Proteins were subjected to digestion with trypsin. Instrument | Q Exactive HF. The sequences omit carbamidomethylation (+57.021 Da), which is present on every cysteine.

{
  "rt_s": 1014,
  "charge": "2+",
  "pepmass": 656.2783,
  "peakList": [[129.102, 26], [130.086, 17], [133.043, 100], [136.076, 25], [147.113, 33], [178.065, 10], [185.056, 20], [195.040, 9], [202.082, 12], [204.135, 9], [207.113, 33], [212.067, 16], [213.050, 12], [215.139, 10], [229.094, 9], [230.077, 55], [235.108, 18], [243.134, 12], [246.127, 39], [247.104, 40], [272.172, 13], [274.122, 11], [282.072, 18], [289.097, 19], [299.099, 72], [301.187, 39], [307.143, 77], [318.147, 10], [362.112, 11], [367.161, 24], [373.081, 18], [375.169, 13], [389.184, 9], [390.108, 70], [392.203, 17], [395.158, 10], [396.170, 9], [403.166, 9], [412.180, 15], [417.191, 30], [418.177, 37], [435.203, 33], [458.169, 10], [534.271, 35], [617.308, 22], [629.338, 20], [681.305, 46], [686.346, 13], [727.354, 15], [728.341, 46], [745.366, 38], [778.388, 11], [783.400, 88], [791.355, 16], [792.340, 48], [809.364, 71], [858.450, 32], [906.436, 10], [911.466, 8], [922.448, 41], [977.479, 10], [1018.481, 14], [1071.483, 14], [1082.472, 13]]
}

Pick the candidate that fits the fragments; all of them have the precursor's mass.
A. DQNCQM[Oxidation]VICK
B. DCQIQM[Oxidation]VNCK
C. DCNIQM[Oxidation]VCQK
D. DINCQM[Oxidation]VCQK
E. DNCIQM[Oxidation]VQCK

DNCIQM[Oxidation]VQCK, listed as E. The b and y ions that match come to 2 for A, 2 for B, 7 for C, 5 for D and 10 for E.

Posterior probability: 99%
Interpreted peaks:
- 133.043: imm. C(cam)
- 307.143: y2
- 809.364: y6
- 390.108: b3
- 230.077: b2
- 792.340: y6-NH3
- 681.305: y5
- 922.448: y7
- 745.366: y6-CH4SO
- 418.177: y3-NH3
- 534.271: y4
- 435.203: y3
- 147.113: y1
- 858.450: y7-CH4SO
- 417.191: y3-H2O
- 129.102: y1-H2O
- 617.308: y5-CH4SO
- 373.081: b3-NH3
- 130.086: y1-NH3
- 212.067: b2-H2O
- 1018.481: y8-CH4SO
- 375.169: internal-QM[Oxidation]V
- 1082.472: y8
- 213.050: b2-NH3
- 202.082: a2
- 362.112: a3
- 389.184: internal-IQM[Oxidation]